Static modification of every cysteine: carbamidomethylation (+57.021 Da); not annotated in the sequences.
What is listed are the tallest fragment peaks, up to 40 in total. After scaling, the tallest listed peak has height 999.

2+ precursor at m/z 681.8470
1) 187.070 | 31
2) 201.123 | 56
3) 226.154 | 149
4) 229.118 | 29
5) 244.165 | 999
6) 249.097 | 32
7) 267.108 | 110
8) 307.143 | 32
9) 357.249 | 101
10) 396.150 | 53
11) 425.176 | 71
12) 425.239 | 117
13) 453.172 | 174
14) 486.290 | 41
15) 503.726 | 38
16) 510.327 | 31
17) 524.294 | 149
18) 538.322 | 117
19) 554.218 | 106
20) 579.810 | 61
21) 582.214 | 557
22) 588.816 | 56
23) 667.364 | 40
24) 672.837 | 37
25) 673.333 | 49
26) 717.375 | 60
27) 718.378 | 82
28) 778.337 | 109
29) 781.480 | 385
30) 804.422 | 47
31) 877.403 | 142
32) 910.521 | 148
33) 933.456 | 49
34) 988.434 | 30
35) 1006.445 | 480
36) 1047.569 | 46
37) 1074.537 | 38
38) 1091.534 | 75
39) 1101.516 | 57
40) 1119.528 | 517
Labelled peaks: 187.070 b2; 201.123 internal-VE-CO; 226.154 y2-H2O; 229.118 internal-VE; 244.165 y2; 249.097 internal-EH-H2O; 267.108 internal-EH; 357.249 y3; 396.150 internal-EEH; 425.176 a4; 425.239 internal-EPVV; 453.172 b4; 486.290 y4; 503.726 b9++; 524.294 y9++; 538.322 internal-PVVEI; 554.218 a5; 579.810 y10-H2O++; 582.214 b5; 588.816 y10++; 672.837 p-H2O++; 673.333 p-NH3++; 778.337 b7; 781.480 y7; 877.403 b8; 910.521 y8; 988.434 b9-H2O; 1006.445 b9; 1091.534 a10; 1101.516 b10-H2O; 1119.528 b10
Leading candidate: GEEHEPVVEIPK
Reliability: 0.99
PTMs: none
Formula: C60H95N15O21
Calculated mass: 1361.6827 Da
Mass error: -2.4 ppm
Bonds covered: 8 of 11
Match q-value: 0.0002
Residues whose order the peaks leave open: G1-E2, P6-V7, P11-K12

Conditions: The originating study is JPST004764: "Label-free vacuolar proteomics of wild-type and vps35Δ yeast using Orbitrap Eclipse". Sampled organism(s): Saccharomyces cerevisiae. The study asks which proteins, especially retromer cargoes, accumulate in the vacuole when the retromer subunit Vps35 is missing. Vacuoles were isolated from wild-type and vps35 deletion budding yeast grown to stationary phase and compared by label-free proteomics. Sample conditions: strain: BY4741; material: isolated vacuoles; genotype: vps35 deletion; time: stationary phase. Peptides were generated by digestion with trypsin. Instrument: Orbitrap Eclipse; fragmentation: HCD.